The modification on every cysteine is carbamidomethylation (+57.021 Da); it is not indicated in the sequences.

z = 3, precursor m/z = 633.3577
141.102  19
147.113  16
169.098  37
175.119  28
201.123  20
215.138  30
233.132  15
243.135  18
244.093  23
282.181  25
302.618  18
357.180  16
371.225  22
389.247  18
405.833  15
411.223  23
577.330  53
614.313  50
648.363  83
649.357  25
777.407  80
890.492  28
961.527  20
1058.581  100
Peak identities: 175.119 y1 +R; 389.247 y3 +TL; 577.330 y5 +ST; 648.363 y6 +A; 777.407 y7 +E; 890.492 y8 +L; 961.527 y9 +A; 1058.581 y10 +P; 201.123 b2 +IS; 371.225 b4 +AV; 614.313 b6 +QD; 141.102 PA-CO internal; 169.098 PA internal; 215.138 TL internal; 243.135 LE internal; 244.093 QD internal; 282.181 IPA internal; 411.223 PALE internal
Potential peptides:
  ISAVQDIIPALEASTTLR [0.99]
Modifications: none | Precursor error: -0.4 ppm | Explained intensity: 87% | Protein match: Heat shock protein 60 (ASPBRDRAFT_47855, A0A1L9U6L5) | Position in protein: 259-276 | Stretches of unproven order: I1-S2, A3-V4, Q5-D6, S14-T15, T16-L17

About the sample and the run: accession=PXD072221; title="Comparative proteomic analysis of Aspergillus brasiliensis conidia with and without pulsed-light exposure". The sample material stems from Aspergillus brasiliensis CBS 101740. Sample details: strain: CBS 101740; material: conidia; treatment: pulsed light; dose: 1.24 J/cm2. Proteins were cut into peptides with trypsin. Mass spectrometer used: Q Exactive HF.